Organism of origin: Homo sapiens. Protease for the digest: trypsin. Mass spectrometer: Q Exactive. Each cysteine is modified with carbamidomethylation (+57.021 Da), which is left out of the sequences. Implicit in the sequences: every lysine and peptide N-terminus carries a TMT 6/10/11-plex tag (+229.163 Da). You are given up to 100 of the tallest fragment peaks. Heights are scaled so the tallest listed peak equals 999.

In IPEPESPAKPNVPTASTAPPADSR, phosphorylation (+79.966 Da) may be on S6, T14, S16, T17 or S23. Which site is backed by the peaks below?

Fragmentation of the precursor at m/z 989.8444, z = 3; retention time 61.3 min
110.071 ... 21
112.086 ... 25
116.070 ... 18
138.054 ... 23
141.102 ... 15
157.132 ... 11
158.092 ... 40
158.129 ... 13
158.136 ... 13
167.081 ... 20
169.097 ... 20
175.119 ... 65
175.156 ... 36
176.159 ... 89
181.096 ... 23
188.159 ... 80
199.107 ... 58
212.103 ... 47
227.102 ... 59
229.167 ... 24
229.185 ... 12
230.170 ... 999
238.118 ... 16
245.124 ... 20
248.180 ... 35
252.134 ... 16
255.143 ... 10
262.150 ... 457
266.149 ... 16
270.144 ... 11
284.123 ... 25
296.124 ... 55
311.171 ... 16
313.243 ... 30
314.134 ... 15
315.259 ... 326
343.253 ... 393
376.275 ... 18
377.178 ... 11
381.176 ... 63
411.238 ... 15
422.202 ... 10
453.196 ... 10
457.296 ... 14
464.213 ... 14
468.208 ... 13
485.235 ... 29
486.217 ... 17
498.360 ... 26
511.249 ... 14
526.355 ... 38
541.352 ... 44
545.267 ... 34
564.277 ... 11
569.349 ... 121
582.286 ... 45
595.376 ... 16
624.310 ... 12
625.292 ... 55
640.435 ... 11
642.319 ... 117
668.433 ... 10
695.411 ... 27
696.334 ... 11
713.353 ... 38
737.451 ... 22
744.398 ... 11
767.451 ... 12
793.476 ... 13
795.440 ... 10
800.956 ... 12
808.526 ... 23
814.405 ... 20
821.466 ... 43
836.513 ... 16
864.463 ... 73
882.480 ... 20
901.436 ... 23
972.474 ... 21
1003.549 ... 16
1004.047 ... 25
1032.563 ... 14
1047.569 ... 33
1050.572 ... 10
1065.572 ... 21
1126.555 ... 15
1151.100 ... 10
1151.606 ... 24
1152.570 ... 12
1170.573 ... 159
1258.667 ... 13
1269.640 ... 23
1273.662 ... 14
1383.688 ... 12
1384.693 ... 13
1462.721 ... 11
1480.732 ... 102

The site turns out to be S6: IPEPES[+79.9663]PAKPNVPTASTAPPADSR. The ion evidence from y(12) at 1170.573, y(13) at 1269.640 and y(15) at 1480.732 matches a modified S6 and not a modification on T14. Evidence: y(9) at 901.436, y(12) at 1170.573 and y(15) at 1480.732. Fits S6. Does not fit S16. The signal assigned to y(9) at 901.436, y(12) at 1170.573 and y(15) at 1480.732 is compatible with S6 and not with T17.

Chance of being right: 0.99
Peak identities:
  230.170 intact tag
  262.150 y(2)
  343.253 b(1)
  315.259 a(1)
  1170.573 y(12)
  569.349 b(3)
  642.319 y(6)
  1480.732 y(15)
  864.463 b(6)-H3PO4
  175.119 y(1)
  381.176 int. PPAD
  227.102 int. PE
  199.107 int. PT
  625.292 y(6)-NH3
  212.103 int. PN
  541.352 a(3)
  158.092 y(1)-NH3
  713.353 y(7)
  526.355 int. PAK
  545.267 y(5)
  695.411 b(9)-H3PO4²⁺
  112.086 imm. R-NH3
  284.123 int. PAD
  1004.047 y(18)²⁺ M+1
  1151.606 y(21)-H3PO4²⁺ M+1
  901.436 y(9)
  181.096 int. PT-H2O
  1269.640 y(13)
  737.451 int. PAKPN
  972.474 y(10)
  814.405 y(8)
  169.097 int. PA
  245.124 y(2)-NH3
  311.171 int. PNV
  266.149 int. APP
  836.513 int. PAKPNV
  252.134 int. PTA-H2O
  1003.549 y(18)²⁺
  141.102 int. PA-CO
  1032.563 b(8)-H3PO4
  468.208 int. PPADS
  1384.693 y(14) M+1
  624.310 y(6)-H2O
  800.956 b(11)-H3PO4²⁺
  767.451 a(5)
  1383.688 y(14)
  1152.570 y(12)-H2O
  696.334 y(7)-NH3
  270.144 int. PTA
  1462.721 y(15)-H2O
  744.398 b(9)²⁺
  377.178 y(3)
  795.440 b(5)
  1151.100 y(21)-H3PO4²⁺
  453.196 int. PEPE